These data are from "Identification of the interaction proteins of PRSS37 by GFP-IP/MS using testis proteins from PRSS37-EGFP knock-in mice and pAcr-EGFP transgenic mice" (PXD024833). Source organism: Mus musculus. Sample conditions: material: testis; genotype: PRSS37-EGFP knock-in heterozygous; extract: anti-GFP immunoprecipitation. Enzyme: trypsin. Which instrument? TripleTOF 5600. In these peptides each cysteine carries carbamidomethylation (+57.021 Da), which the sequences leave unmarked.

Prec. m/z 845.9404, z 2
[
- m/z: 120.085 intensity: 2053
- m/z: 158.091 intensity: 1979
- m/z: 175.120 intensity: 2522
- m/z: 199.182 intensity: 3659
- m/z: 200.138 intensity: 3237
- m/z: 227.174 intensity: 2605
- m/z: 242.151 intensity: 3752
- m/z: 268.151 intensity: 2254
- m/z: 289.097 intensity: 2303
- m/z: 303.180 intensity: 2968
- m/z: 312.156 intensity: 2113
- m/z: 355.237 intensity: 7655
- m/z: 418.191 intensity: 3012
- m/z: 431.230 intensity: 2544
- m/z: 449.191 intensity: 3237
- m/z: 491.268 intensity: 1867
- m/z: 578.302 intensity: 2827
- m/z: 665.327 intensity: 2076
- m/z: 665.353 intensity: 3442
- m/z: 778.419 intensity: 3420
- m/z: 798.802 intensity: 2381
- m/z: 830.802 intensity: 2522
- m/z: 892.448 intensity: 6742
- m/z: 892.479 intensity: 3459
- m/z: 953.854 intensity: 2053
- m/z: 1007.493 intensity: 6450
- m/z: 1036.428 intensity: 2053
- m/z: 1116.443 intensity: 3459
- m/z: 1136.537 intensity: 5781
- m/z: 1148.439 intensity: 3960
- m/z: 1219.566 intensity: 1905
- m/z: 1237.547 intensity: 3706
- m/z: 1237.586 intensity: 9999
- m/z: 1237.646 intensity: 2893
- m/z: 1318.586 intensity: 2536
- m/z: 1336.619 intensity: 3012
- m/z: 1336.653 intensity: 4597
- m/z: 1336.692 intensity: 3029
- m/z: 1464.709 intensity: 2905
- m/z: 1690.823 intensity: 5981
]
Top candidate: IIQVTEDNLSFQQR, 99%
Elemental formula: C73H119N21O25 | Error: -1.4 ppm | Bond coverage: 12 of 13 | Source protein: Forkhead-associated domain-containing protein 1 (Fhad1, A6PWD2) | Taxon: Mus musculus | Stretches of unproven order: none
Peaks accounted for:
175.120 → y1
303.180 → y2
431.230 → y3
578.302 → y4
665.327 → y5
778.419 → y6
892.479 → y7
1007.493 → y8
1136.537 → y9
1237.586 → y10
1336.653 → y11
1464.709 → y12
227.174 → b2
355.237 → b3
158.091 → y1-NH3
1219.566 → y10-H2O
199.182 → a2
242.151 → internal IQ